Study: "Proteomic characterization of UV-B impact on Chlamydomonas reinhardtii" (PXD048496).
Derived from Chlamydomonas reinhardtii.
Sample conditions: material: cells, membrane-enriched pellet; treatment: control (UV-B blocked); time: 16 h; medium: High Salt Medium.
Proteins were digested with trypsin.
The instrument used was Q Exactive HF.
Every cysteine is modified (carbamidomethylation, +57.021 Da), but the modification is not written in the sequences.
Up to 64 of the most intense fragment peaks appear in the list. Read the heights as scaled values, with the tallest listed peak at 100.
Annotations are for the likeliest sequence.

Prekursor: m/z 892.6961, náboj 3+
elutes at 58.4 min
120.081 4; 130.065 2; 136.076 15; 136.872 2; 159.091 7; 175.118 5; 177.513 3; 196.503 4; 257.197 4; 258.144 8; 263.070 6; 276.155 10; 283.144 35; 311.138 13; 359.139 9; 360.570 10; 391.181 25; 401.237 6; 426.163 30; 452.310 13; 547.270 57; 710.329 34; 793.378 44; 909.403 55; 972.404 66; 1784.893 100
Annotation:
y2 276.155
y3 391.181
y5 547.270
y6 710.329
y8 972.404
b2 311.138
b3 426.163
y2-H2O 258.144
a2 283.144
internal DM[Oxidation] 263.070
imm(F) 120.081
imm(Y) 136.076
imm(W) 159.091
Potential peptides:
1) YFDLQDM[Oxidation]ENTTGSWDM[Oxidation]YGVDEK (prob. 0.90)
Molecular formula: C115H162N26O44S2
Mass error: -0.6 ppm
Intensity explained: 55%
Bonds covered: 7 of 21
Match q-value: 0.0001
Protein match: Photosystem I reaction center subunit VI, chloroplastic (PSAH, P13352)
Location: 38-59
Observed mass: 2675.066 Da